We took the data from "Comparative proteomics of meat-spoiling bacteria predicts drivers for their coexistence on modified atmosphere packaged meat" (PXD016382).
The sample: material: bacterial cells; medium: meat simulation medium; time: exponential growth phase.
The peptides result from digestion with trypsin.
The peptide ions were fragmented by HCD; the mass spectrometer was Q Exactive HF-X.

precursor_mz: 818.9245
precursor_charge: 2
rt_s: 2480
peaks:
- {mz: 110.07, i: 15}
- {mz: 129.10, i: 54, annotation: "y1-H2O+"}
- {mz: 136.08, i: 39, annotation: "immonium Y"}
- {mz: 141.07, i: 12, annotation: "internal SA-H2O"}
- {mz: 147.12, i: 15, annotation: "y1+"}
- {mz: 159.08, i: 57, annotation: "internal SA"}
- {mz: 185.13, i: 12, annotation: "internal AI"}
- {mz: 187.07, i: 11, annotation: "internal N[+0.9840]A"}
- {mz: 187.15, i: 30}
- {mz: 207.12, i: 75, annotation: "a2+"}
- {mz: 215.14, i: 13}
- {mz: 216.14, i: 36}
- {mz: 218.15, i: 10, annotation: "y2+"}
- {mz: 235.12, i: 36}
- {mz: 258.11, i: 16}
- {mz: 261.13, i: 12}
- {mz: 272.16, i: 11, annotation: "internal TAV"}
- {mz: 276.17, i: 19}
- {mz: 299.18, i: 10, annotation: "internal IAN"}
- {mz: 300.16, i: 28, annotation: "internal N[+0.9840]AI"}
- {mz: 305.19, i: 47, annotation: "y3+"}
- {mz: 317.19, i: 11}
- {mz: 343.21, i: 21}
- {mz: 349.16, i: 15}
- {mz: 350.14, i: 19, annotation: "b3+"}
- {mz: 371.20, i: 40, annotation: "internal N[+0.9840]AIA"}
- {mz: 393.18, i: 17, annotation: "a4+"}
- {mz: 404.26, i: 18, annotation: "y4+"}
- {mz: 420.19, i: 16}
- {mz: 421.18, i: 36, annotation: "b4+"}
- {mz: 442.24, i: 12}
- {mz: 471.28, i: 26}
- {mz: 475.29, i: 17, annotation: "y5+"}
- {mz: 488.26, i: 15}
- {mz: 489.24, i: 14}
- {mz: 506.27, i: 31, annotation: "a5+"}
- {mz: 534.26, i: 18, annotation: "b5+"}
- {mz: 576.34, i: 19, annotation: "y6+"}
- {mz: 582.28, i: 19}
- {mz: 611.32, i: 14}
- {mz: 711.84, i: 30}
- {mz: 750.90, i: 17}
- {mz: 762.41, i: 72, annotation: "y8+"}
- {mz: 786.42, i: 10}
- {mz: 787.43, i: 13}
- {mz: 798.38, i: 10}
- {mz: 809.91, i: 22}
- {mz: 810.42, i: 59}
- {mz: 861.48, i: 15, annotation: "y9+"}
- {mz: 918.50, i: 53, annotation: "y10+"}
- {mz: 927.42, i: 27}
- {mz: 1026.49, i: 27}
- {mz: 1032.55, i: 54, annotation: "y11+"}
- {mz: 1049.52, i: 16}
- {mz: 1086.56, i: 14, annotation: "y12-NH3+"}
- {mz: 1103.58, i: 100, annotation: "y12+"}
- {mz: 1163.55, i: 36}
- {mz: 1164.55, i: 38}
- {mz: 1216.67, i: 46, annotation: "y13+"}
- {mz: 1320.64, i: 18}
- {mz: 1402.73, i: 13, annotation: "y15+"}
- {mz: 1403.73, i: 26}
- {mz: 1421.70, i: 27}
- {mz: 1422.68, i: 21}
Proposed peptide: AYN[+0.9840]AIANGVGETAVSAK 95%
Mods: deamidation on N3
Chemical formula: C70H113N19O26
Theoretical neutral mass: 1635.8104 Da
Mass error: +14.7 ppm
Source protein: 2,3-bisphosphoglycerate-independent phosphoglycerate mutase (pgm, A0A2X0R8V4)
Location: 201-217